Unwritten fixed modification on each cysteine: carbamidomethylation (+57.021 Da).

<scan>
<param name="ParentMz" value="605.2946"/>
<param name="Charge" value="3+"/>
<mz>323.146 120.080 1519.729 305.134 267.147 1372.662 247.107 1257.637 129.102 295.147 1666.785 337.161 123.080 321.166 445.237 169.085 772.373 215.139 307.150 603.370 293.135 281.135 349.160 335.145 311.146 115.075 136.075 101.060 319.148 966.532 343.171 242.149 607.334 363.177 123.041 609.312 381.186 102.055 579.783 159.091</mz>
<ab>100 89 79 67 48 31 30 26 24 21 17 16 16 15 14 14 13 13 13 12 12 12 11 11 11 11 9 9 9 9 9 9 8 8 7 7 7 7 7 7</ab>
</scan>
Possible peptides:
1) FFFDVGSNKYGVFMR	0.99
Modified residues: none; Calculated mass: 1812.8658 Da; Error: -2.1 ppm; Explained intensity: 42%; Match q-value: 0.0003
Labelled peaks:
  120.080 imm F
  136.075 imm Y
  267.147 a2
  295.147 b2
  579.783 y10^2+
  609.312 y5
  772.373 y6
  1257.637 y11
  1372.662 y12
  1519.729 y13
  1666.785 y14

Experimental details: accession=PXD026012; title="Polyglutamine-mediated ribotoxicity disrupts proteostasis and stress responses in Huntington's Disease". Species listed for the study: Homo sapiens and Mus musculus. Conditions of this sample: method: HCD, Orbitrap MS/MS peak list (MaxQuant). The peptides result from digestion with trypsin. Note that fragments of known charge are reported as if singly charged.